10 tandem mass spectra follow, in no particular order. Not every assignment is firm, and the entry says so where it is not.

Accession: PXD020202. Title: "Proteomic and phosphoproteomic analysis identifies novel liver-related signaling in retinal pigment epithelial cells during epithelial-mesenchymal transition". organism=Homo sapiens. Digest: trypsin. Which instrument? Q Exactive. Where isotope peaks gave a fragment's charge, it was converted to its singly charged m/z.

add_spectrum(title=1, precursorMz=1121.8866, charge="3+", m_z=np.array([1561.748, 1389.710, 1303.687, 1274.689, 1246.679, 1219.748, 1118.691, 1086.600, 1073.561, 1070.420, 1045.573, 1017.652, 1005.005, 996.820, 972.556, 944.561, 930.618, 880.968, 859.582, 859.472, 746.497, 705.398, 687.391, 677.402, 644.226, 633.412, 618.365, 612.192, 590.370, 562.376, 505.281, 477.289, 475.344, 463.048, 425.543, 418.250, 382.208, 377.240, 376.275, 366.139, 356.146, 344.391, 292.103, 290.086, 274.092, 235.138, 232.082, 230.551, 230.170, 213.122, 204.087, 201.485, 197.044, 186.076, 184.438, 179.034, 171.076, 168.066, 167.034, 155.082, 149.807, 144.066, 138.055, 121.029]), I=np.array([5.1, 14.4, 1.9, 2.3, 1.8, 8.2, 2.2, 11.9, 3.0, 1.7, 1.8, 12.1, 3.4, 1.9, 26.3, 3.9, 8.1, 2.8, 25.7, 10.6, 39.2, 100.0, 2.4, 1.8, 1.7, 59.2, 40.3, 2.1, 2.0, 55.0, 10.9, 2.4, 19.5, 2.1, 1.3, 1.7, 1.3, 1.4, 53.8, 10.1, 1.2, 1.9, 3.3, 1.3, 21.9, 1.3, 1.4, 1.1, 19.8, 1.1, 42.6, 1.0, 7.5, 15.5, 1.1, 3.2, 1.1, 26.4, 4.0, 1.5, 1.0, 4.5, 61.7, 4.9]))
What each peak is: 376.275 (y1 +K[TMT6plex]), 475.344 (y2 +V), 562.376 (y3 +S), 633.412 (y4 +A), 746.497 (y5 +L), 859.582 (y6 +I), 930.618 (y7 +A), 1017.652 (y8 +S), 1118.691 (y9 +T), 1219.748 (y10 +T), 418.250 (b2 +[TMT6plex]-TS), 505.281 (b3 +S), 618.365 (b4 +L), 705.398 (b5 +S), 859.472 (b7 +PG), 972.556 (b8 +L), 1086.600 (b9 +N), 687.391 (b5-H2O), 477.289 (a3), 590.370 (a4), 677.402 (a5), 944.561 (a8), 155.082 (internal-PG), 382.208 (internal-PGLN), 230.170 (intact tag)
What it could be:
1. [TMT6plex]-TSSLSPGLNT[Phospho]SN[Deamidated]GDGSETETTSAILASVK[TMT6plex] (prob. 55%)
2. [TMT6plex]-TSSLSPGLNTSNGDGS[Phospho]ETETTSAILASVK[TMT6plex] with an M+1 precursor (prob. 15%)
3. [TMT6plex]-TSSLSPGLNTSNGDGSET[Phospho]ETTSAILASVK[TMT6plex] with an M+1 precursor (prob. 10%)
4. [TMT6plex]-TSSLSPGLNTS[Phospho]NGDGSETETTSAILASVK[TMT6plex] with an M+1 precursor (prob. 5%)
5. none of these (prob. 15%)
Observed mass: 3362.638 Da

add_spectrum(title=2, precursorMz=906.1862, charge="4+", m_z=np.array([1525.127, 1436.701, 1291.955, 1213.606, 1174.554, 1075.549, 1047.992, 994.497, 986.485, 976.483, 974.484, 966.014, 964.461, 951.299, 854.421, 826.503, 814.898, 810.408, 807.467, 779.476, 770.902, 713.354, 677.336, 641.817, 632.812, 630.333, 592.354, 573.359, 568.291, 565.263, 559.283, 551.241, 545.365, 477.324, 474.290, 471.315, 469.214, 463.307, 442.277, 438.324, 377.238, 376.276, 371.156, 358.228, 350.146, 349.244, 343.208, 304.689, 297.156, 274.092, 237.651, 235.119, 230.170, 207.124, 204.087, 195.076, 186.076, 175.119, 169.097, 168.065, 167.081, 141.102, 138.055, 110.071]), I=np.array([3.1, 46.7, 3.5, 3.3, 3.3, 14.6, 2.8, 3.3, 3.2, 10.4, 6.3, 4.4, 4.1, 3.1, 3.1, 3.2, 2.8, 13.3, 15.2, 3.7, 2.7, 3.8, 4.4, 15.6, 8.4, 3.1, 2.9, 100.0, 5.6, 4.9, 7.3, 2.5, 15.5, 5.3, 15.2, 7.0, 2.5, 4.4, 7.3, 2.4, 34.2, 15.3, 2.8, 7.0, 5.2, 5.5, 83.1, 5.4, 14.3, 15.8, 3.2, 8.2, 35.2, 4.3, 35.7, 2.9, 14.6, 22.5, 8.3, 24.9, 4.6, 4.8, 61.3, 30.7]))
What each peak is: 175.119 (y1 +R), 343.208 (y3 +PA), 713.354 (y7), 810.408 (y8 +P), 994.497 (y10 +SP), 377.238 (b1 +[TMT6plex]-F), 474.290 (b2 +P), 573.359 (b3 +V), 807.467 (b5 +PH), 976.483 (y10-H2O), 1075.549 (y11-H2O), 568.291 (b9-H3PO4++), 632.812 (b10-H3PO4++), 1436.701 (b12-H3PO4), 349.244 (a1), 545.365 (a3), 779.476 (a5), 141.102 (internal-PA-CO), 169.097 (internal-PA), 207.124 (internal-PH-CO), 235.119 (internal-PH), 297.156 (internal-PAQ), 350.146 (internal-PHN[Deamidated]), 371.156 (internal-PSAD), 565.263 (internal-PPPSAD), 110.071 (imm. H), 230.170 (intact tag)
What it could be:
1. [TMT6plex]-FPVPHN[Deamidated]GS[Phospho]SEATLPAQM[Oxidation]STLHVSPPPSADPAR (prob. 75%)
2. [TMT6plex]-FPVPHNGSSEATLPAQM[Oxidation]STLHVS[Phospho]PPPSADPAR with an M+1 precursor (prob. 10%)
Observed mass: 3620.716 Da

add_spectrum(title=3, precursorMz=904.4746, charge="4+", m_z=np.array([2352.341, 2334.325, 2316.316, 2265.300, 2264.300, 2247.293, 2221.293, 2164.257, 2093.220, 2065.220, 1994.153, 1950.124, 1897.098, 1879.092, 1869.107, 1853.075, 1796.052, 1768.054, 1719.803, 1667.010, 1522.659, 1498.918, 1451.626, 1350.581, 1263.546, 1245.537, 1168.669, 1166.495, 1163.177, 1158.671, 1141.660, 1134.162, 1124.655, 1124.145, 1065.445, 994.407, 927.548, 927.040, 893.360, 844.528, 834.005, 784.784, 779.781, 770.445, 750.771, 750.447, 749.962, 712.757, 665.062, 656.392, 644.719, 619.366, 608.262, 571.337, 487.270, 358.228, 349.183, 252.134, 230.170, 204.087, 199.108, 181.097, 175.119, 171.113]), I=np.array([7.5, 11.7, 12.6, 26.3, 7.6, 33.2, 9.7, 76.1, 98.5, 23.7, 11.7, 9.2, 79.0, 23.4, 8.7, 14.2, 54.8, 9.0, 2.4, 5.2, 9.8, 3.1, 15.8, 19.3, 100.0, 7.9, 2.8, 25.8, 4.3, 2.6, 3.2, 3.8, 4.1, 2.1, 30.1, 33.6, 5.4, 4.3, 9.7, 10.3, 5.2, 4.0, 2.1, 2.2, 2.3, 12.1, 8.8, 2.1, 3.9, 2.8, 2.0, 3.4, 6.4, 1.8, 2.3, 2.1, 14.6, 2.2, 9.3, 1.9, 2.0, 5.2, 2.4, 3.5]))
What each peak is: 175.119 (y1 +R), 349.183 (y3 +SS), 608.262 (y6 +SGD), 893.360 (y9 +D[Dehydrated]ST), 994.407 (y10 +T), 1065.445 (y11 +A), 1166.495 (y12 +T), 1263.546 (y13 +P), 1350.581 (y14 +S), 1451.626 (y15 +T), 1522.659 (y16 +A), 358.228 (b1 +[TMT6plex]-Q), 487.270 (b2 +E), 844.528 (b3 +K[TMT6plex]), 1141.660 (b6 +PAE), 571.337 (b6++), 1498.918 (b7 +K[TMT6plex]), 749.962 (b7++), 1667.010 (b9 +PA), 834.005 (b9++), 1796.052 (b10 +E), 1897.098 (b11 +T), 1994.153 (b12 +P), 2093.220 (b13 +V), 2164.257 (b14 +A), 2265.300 (b15 +T), 2352.341 (b16 +S), 784.784 (b16+++), 1245.537 (y13-H2O), 1879.092 (b11-H2O), 2247.293 (b15-H2O), 1124.145 (b15-H2O++), 2334.325 (b16-H2O), 1768.054 (a10), 1869.107 (a11), 2065.220 (a13), 171.113 (internal-VA), 181.097 (internal-TP-H2O), 199.108 (internal-TP), 230.170 (intact tag), 1124.655 (b15-H2O++ 13C)
What it could be:
1. [TMT6plex]-QEK[TMT6plex]PAEK[TMT6plex]PAETPVATSPTATD[Dehydrated]STSGDSSR (prob. 50%)
2. [TMT6plex]-QEK[TMT6plex]PAEK[TMT6plex]PAETPVATSPTATDS[Dehydrated]TSGDSSR (prob. 35%)
3. none of these (prob. 15%)
Observed mass: 3613.869 Da

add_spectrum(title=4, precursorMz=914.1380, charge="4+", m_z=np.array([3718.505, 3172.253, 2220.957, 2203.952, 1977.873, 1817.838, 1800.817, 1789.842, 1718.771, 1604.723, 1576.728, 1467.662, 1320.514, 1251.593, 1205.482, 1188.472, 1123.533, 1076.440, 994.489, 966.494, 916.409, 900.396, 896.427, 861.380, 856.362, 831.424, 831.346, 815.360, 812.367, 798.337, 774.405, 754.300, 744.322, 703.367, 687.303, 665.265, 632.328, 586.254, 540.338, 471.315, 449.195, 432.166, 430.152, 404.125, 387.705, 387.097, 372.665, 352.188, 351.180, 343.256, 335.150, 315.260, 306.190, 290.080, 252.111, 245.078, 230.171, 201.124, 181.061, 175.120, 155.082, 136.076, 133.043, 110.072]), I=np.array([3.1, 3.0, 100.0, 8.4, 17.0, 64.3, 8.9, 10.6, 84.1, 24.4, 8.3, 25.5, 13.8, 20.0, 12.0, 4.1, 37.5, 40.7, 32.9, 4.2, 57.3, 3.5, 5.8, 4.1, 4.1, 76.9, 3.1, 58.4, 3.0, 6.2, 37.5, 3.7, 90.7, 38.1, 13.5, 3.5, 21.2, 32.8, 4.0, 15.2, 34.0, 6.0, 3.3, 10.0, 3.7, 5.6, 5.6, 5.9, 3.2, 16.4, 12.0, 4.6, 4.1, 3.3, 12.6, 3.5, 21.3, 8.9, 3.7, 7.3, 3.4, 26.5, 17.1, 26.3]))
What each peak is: 175.120 (y1 +R), 335.150 (y2 +C[Carbamidomethyl]), 449.195 (y3 +N), 586.254 (y4 +H), 687.303 (y5 +T), 744.322 (y6 +G), 372.665 (y6++), 815.360 (y7 +A), 916.409 (y8 +T), 1076.440 (y9 +C[Carbamidomethyl]), 1205.482 (y10 +E), 1320.514 (y11 +D), 343.256 (b1 +[TMT6plex]-I), 632.328 (b3 +Q[Deamidated]C[Carbamidomethyl]), 703.367 (b4 +A), 774.405 (b5 +A), 831.424 (b6 +G), 994.489 (b7 +Y), 1123.533 (b8 +E), 1251.593 (b9 +Q), 1467.662 (b11 +SE), 1604.723 (b12 +H), 1718.771 (b13 +N), 1817.838 (b14 +V), 1977.873 (b15 +C[Carbamidomethyl]), 2220.957 (b17 +QD), 432.166 (y3-NH3), 798.337 (y7-NH3), 1800.817 (b14-NH3), 315.260 (a1), 966.494 (a7), 1576.728 (a12), 1789.842 (a14), 245.078 (internal-DE), 252.111 (internal-HN), 290.080 (internal-Q[Deamidated]C[Carbamidomethyl]), 351.180 (internal-HNV), 404.125 (internal-C[Carbamidomethyl]QD), 110.072 (imm. H), 133.043 (imm. C(cam)), 136.076 (imm. Y), 230.171 (intact tag)
What it could be:
1. [TMT6plex]-IQ[Deamidated]C[Carbamidomethyl]AAGYEQSEHNVC[Carbamidomethyl]QDIDEC[Carbamidomethyl]TAGTHNC[Carbamidomethyl]R (prob. 95%)
PTMs: a TMT 6/10/11-plex tag on the N-terminus, deamidation on Q2, carbamidomethylation on C3, carbamidomethylation on C15, carbamidomethylation on C21 and carbamidomethylation on C28 | Theoretical neutral mass: 3652.5238 Da | Precursor error: -0.3 ppm | Observed mass: 3652.523 Da | Order not shown by the fragments: Q2-C3, S10-E11, Q16-D17

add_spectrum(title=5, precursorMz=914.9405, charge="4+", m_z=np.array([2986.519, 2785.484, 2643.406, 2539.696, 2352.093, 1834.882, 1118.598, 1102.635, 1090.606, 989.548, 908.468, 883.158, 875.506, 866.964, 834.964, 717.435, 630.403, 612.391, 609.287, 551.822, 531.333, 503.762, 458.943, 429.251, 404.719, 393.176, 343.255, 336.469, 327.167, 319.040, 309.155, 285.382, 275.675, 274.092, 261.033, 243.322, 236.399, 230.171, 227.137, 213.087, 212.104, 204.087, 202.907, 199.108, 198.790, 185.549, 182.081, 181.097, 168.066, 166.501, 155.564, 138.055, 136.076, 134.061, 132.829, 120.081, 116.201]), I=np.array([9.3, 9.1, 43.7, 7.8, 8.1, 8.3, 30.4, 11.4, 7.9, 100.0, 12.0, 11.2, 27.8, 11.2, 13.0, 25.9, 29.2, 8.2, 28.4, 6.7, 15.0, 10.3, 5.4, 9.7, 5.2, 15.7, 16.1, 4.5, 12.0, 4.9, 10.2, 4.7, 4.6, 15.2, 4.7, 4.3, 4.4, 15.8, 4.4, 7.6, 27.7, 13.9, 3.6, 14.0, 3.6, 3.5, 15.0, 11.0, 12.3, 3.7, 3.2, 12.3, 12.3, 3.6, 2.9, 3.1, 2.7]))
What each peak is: 182.081 (y1 +Y), 609.287 (y5), 343.255 (b1 +[TMT6plex]-I), 531.333 (b3 +TS), 630.403 (b4 +V), 717.435 (b5 +S), 875.506 (b7 +TG), 989.548 (b8 +N), 1102.635 (b9 +L), 393.176 (y3-H2O), 612.391 (b4-H2O), 181.097 (internal-PT-H2O), 199.108 (internal-PT), 309.155 (internal-PTQ-H2O), 327.167 (internal-PTQ), 136.076 (imm. Y), 230.171 (intact tag)
What it could be:
1. [TMT6plex]-ITSVSTGNLC[Carbamidomethyl]TEEQT[Phospho]PPPRPEAYPIPTQTY (prob. 65%)
2. [TMT6plex]-ITSVSTGNLC[Carbamidomethyl]TEEQTPPPRPEAY[Phospho]PIPTQTY (prob. 15%)
3. [TMT6plex]-ITSVSTGNLC[Carbamidomethyl]T[Phospho]EEQTPPPRPEAYPIPTQTY (prob. 10%)
Observed mass: 3655.733 Da

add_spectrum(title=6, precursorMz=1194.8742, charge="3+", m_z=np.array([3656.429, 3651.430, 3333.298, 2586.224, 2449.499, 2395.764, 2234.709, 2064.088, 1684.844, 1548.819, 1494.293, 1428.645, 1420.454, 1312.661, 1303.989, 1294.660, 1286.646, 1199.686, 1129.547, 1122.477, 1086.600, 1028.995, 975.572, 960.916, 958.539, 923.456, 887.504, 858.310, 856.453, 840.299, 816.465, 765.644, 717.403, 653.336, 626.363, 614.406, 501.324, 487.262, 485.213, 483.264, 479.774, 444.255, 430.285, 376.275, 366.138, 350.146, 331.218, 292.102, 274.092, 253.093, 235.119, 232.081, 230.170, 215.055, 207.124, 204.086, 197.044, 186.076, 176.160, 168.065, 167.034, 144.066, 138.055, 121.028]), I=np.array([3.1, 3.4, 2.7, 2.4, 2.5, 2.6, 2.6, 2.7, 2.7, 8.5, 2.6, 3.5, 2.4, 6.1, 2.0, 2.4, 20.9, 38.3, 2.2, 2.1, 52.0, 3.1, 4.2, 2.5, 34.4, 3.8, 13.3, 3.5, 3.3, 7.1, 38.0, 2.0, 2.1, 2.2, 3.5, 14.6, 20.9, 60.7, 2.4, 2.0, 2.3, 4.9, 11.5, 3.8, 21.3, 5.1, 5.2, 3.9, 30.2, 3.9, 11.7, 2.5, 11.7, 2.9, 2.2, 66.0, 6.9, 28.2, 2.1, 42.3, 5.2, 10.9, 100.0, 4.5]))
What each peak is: 487.262 (y5), 923.456 (y9), 1428.645 (y14), 331.218 (b1 +[TMT6plex]-T), 430.285 (b2 +V), 501.324 (b3 +A), 614.406 (b4 +I), 816.465 (b6 +SD), 887.504 (b7 +A), 958.539 (b8 +A), 1086.600 (b9 +Q), 1199.686 (b10 +L), 717.403 (b12++ +PH), 1548.819 (b13 +D), 856.453 (b14++ +Y), 350.146 (internal-PHD), 230.170 (intact tag)
What it could be:
1. [TMT6plex]-TVAISDAAQLPHDYC[Carbamidomethyl]TT[Phospho]PGGT[Phospho]LFSTTPGGTR with an M+1 precursor (prob. 60%)
2. [TMT6plex]-TVAISDAAQLPHDYC[Carbamidomethyl]T[Phospho]TPGGT[Phospho]LFSTTPGGTR with an M+1 precursor (prob. 15%)
3. [TMT6plex]-TVAISDAAQLPHDYC[Carbamidomethyl]TT[Phospho]PGGTLFSTT[Phospho]PGGTR with an M+1 precursor (prob. 5%)
4. none of these (prob. 20%)
Observed mass: 3581.601 Da (M+1 peak)

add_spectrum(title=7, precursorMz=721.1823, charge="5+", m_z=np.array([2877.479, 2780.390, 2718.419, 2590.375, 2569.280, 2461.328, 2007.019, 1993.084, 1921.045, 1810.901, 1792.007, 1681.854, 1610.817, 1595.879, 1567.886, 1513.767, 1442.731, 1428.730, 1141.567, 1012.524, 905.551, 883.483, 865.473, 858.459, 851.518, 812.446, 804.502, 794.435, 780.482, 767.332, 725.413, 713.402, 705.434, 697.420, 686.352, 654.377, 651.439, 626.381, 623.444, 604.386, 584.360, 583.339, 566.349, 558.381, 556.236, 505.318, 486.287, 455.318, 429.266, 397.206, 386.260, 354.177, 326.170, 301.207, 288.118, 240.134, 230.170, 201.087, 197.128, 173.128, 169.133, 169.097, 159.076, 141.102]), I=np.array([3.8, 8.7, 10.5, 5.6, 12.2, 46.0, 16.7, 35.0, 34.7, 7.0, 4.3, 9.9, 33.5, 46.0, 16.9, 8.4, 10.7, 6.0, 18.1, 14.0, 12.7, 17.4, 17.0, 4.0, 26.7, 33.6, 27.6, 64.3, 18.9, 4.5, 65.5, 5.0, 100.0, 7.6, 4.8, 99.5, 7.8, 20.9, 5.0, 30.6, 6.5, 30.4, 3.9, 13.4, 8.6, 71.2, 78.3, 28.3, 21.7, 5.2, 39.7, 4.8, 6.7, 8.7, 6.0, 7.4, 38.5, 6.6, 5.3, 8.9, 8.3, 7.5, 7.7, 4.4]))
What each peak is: 505.318 (y2 +K[TMT6plex]E), 604.386 (y3 +V), 705.434 (y4 +T), 804.502 (y5 +V), 905.551 (y6 +T), 686.352 (y10++), 1442.731 (y11 +A), 1513.767 (y12 +A), 1610.817 (y13 +P), 1681.854 (y14 +A), 1810.901 (y15 +E), 2007.019 (y17 +PV), 2461.328 (y19 +PK[TMT6plex]), 2590.375 (y20 +E), 2877.479 (y23 +SAE), 301.207 (b1 +[TMT6plex]-A), 429.266 (b2 +Q), 486.287 (b3 +G), 583.339 (b4 +P), 654.377 (b5 +A), 725.413 (b6 +A), 812.446 (b7 +S), 883.483 (b8 +A), 1012.524 (b9 +E), 1141.567 (b10 +E), 1595.879 (b12 +PK[TMT6plex]), 1792.007 (b14 +PV), 1921.045 (b15 +E), 2569.280 (b22), 794.435 (b7-H2O), 865.473 (b8-H2O), 2780.390 (b24-H2O), 626.381 (a5), 697.420 (a6), 1567.886 (a12), 141.102 (internal-PA-CO), 159.076 (internal-AS), 169.097 (internal-PA), 169.133 (internal-PV-CO), 197.128 (internal-PV), 201.087 (internal-AE), 240.134 (internal-PAA), 288.118 (internal-SAE), 326.170 (internal-PVE), 354.177 (internal-QGPA), 397.206 (internal-PVEA), 455.318 (internal-PK[TMT6plex]), 558.381 (internal-TVK[TMT6plex]), 566.349 (internal-EPK[TMT6plex]-H2O), 584.360 (internal-EPK[TMT6plex]), 651.439 (internal-PK[TMT6plex]PV), 713.402 (internal-EEPK[TMT6plex]), 780.482 (internal-PK[TMT6plex]PVE), 851.518 (internal-PK[TMT6plex]PVEA), 230.170 (intact tag)
What it could be:
1. [TMT6plex]-AQGPAASAEEPK[TMT6plex]PVEAPAANSDQTVTVK[TMT6plex]E and a sodium ion in place of a proton (+21.982 Da), position not fixed by the fragments (prob. 90%)
Observed mass: 3600.875 Da

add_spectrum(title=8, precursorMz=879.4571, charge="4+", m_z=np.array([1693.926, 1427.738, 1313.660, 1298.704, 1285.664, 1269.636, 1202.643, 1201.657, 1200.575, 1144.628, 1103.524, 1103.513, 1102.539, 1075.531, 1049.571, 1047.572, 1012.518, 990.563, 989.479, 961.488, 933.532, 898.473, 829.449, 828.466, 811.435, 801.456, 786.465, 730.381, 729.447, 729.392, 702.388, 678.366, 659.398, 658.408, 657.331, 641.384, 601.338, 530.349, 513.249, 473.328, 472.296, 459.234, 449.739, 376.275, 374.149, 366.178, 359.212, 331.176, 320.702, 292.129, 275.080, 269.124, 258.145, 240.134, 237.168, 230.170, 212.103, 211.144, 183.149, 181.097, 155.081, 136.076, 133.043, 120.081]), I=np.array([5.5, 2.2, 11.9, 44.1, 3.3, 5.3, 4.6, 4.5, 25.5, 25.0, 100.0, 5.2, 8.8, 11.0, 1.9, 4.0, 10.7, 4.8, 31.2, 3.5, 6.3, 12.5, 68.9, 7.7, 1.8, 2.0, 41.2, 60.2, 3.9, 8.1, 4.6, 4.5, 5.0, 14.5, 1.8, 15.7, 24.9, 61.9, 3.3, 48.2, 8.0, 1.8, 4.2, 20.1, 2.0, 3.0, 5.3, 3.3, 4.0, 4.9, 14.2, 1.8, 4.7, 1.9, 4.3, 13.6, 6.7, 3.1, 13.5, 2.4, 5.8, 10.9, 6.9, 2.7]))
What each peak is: 376.275 (y1 +K[TMT6plex]), 473.328 (y2 +P), 237.168 (y2++), 530.349 (y3 +G), 658.408 (y4 +Q), 729.447 (y5 +A), 786.465 (y6 +G), 933.532 (y7 +F), 990.563 (y8 +G), 1047.572 (y9 +G), 1144.628 (y10 +P), 1201.657 (y11 +G), 1298.704 (y12 +P), 678.366 (y13++ +G), 359.212 (b1 +[TMT6plex]-E), 472.296 (b2 +L), 601.338 (b3 +E), 730.381 (b4 +Q[Deamidated]), 829.449 (b5 +V), 989.479 (b6 +C[Carbamidomethyl]), 1103.524 (b7 +N), 1200.575 (b8 +P), 1313.660 (b9 +I), 641.384 (y4-NH3), 811.435 (b5-H2O), 702.388 (a4), 801.456 (a5), 961.488 (a6), 1075.531 (a7), 1285.664 (a9), 155.081 (internal-GP), 183.149 (internal-PI-CO), 211.144 (internal-PI), 212.103 (internal-NP), 240.134 (internal-ISG-H2O), 258.145 (internal-ISG), 269.124 (internal-GGPG), 275.080 (internal-C[Carbamidomethyl]N), 292.129 (internal-YQ), 366.178 (internal-PGPGG), 374.149 (internal-VC[Carbamidomethyl]N), 513.249 (internal-PGPGGF), 120.081 (imm. F), 133.043 (imm. C(cam)), 136.076 (imm. Y), 230.170 (intact tag)
What it could be:
1. [TMT6plex]-ELEQ[Deamidated]VC[Carbamidomethyl]NPIISGLYQGAGGPGPGGFGAQGPK[TMT6plex] (prob. 98%)
PTMs: a TMT 6/10/11-plex tag on the N-terminus, deamidation on Q4, carbamidomethylation on C6 and a TMT 6/10/11-plex tag on K31 | Theoretical neutral mass: 3513.7968 Da | Precursor error: +0.7 ppm | Observed mass: 3513.799 Da | Order not shown by the fragments: I10-G18

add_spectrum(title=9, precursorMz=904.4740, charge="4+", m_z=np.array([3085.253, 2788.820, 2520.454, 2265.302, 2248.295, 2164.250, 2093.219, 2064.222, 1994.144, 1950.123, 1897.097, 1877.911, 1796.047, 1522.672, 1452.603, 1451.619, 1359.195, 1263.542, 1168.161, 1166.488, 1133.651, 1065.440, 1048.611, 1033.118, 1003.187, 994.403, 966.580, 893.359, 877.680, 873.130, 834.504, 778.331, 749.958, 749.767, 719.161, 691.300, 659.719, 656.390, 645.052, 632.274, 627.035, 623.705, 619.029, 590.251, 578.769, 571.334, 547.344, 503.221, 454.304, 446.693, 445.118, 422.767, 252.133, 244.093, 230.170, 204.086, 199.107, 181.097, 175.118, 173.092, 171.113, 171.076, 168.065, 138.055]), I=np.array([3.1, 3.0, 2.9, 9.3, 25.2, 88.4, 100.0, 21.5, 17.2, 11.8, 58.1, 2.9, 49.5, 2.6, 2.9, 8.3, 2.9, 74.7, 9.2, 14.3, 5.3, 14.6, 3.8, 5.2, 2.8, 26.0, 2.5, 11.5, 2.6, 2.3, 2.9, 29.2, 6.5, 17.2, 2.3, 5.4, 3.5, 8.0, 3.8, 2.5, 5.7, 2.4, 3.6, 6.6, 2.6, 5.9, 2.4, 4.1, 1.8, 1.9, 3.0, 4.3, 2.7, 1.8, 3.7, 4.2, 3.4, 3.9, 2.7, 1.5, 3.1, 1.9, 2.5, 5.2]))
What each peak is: 175.118 (y1 +R), 503.221 (y5), 590.251 (y6 +S), 691.300 (y7 +T), 778.331 (y8 +S), 893.359 (y9 +D), 994.403 (y10 +T), 1065.440 (y11 +A), 1166.488 (y12 +T), 1263.542 (y13 +P), 632.274 (y13++), 1451.619 (y15 +TS), 422.767 (b3++ +[TMT6plex]-QEK[TMT6plex]), 571.334 (b6++ +PAE), 749.958 (b7++ +K[TMT6plex]), 1796.047 (b10 +PAE), 1897.097 (b11 +T), 1994.144 (b12 +P), 2093.219 (b13 +V), 2164.250 (b14 +A), 2265.302 (b15 +T), 1168.161 (b16-NH3++), 171.113 (internal-VA), 173.092 (internal-AT), 181.097 (internal-TP-H2O), 199.107 (internal-TP), 230.170 (intact tag)
What it could be:
1. [TMT6plex]-QEK[TMT6plex]PAEK[TMT6plex]PAETPVATSPTATDSTSGD[Dehydrated]SSR (prob. 35%)
2. [TMT6plex]-QEK[TMT6plex]PAEK[TMT6plex]PAETPVATSPTATDSTSGDS[Dehydrated]SR (prob. 25%)
3. [TMT6plex]-QEK[TMT6plex]PAEK[TMT6plex]PAETPVATSPTATDSTSGDSS[Dehydrated]R (prob. 25%)
4. none of these (prob. 15%)
Observed mass: 3613.867 Da

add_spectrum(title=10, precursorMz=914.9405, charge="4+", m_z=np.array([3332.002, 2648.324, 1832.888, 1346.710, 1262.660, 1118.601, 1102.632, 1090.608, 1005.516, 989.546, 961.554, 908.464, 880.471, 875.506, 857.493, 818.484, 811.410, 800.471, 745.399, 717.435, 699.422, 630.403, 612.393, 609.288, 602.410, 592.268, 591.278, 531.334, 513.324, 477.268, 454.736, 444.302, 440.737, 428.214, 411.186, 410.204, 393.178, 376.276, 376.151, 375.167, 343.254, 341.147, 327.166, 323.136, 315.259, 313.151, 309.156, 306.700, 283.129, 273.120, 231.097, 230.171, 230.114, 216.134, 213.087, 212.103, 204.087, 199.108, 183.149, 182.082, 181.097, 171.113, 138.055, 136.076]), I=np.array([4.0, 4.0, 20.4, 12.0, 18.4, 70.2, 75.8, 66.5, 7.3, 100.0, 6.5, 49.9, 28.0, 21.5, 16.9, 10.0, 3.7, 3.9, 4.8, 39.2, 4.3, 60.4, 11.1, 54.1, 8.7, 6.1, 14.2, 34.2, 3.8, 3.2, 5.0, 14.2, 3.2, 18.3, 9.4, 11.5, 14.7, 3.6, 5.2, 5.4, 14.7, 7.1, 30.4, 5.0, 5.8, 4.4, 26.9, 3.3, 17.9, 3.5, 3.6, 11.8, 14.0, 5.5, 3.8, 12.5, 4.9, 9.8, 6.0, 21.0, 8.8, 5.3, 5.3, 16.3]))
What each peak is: 182.082 (y1 +Y), 283.129 (y2 +T), 411.186 (y3 +Q), 609.288 (y5 +PT), 343.254 (b1 +[TMT6plex]-I), 444.302 (b2 +T), 531.334 (b3 +S), 630.403 (b4 +V), 717.435 (b5 +S), 818.484 (b6 +T), 875.506 (b7 +G), 989.546 (b8 +N), 1102.632 (b9 +L), 1262.660 (b10 +C[Carbamidomethyl]), 393.178 (y3-H2O), 591.278 (y5-H2O), 592.268 (y5-NH3), 513.324 (b3-H2O), 612.393 (b4-H2O), 699.422 (b5-H2O), 800.471 (b6-H2O), 857.493 (b7-H2O), 1832.888 (b15-H3PO4), 315.259 (a1), 602.410 (a4), 961.554 (a8), 171.113 (internal-PT-CO), 181.097 (internal-PT-H2O), 199.108 (internal-PT), 212.103 (internal-TQ-H2O), 213.087 (internal-TE-H2O), 230.114 (internal-TQ), 231.097 (internal-TE), 273.120 (internal-TGN), 309.156 (internal-PTQ-H2O), 327.166 (internal-PTQ), 375.167 (internal-LC[Carbamidomethyl]T), 428.214 (internal-PTQT), 136.076 (imm. Y), 230.171 (intact tag)
What it could be:
1. [TMT6plex]-ITSVSTGNLC[Carbamidomethyl]TEEQT[Phospho]PPPRPEAYPIPTQTY (prob. 90%)
PTMs: a TMT 6/10/11-plex tag on the N-terminus, carbamidomethylation on C10 and phosphorylation on T15 | Theoretical neutral mass: 3655.7320 Da | Precursor error: +0.2 ppm | Observed mass: 3655.733 Da | Order not shown by the fragments: T11-I25, P26-T27